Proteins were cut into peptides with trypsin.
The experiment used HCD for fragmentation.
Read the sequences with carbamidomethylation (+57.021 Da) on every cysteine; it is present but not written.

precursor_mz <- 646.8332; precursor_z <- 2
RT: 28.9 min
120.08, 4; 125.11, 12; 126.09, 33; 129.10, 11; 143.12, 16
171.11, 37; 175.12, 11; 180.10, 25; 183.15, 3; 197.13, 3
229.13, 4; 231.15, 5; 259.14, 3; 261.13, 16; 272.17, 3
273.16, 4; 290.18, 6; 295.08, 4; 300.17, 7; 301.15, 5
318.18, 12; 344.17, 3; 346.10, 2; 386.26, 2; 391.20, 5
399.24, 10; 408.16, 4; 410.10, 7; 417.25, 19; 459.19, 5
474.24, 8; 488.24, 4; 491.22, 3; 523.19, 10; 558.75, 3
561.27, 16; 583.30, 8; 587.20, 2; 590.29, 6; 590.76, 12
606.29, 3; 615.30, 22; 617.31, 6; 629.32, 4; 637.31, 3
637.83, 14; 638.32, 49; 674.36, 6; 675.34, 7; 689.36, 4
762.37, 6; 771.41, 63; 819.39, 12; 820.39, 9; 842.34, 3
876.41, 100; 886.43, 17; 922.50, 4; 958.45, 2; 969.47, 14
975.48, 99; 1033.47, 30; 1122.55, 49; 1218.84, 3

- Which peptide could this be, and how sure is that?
  (ac)-KFVGGSGQVSER, 99%

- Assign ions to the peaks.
  876.41 → y9
975.48 → y10
1122.55 → y11
638.32 → parent-17(2+)
171.11 → b1
417.25 → b3
143.12 → a1
637.83 → parent-18(2+)
819.39 → y8
318.18 → b2
175.12 → y1
399.24 → b3-18
300.17 → b2-18
675.34 → b7
762.37 → y7
290.18 → a2
301.15 → b2-17
391.20 → y3
488.24 → y10(2+)
120.08 → F immonium

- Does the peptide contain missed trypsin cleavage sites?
  1 missed, following K1.

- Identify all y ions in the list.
  y1, y3, y7, y8, y9, y10 and y11.

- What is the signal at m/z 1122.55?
  For m/z 1122.55, the assignment is y11: the last 11 residues (FVGGSGQVSER), charge 1+.